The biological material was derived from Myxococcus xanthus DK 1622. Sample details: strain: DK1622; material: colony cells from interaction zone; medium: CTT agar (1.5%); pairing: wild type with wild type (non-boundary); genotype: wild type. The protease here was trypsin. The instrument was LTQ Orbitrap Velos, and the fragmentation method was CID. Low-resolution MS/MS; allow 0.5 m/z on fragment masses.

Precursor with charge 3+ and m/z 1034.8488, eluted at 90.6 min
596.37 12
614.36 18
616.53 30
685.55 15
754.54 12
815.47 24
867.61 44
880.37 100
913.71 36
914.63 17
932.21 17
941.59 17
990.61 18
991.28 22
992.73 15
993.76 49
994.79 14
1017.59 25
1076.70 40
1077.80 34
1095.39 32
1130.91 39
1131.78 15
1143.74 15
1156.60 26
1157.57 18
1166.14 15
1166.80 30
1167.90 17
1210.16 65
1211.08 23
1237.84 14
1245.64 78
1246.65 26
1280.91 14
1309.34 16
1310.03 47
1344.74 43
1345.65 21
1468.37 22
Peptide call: APDSDGAASAAESVDC[+57.0215]RPLITSLSDVGLLSK (probable, 90%)
Chemical formula: C129H216N36O50S
Mass error: +1.9 ppm
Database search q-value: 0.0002
From protein: Aminotransferase, class V (MXAN_5155, Q1D215)
Position in protein: 4-34
Taxon: Myxococcus xanthus
Measured neutral mass: 3101.525 Da
Matched peaks:
616.53  y6
880.37  y16(2+)
1095.39  y20(2+)
1130.91  y21(2+)
1166.14  y22(2+)
1245.64  y24(2+)
1280.91  y25(2+)
1309.34  y26(2+)
614.36  b7
685.55  b8
1344.74  b15
992.73  b20(2+)
596.37  b7-H2O
815.47  a10
754.54  y21(3+) or b9-H2O
1345.65  b15 13C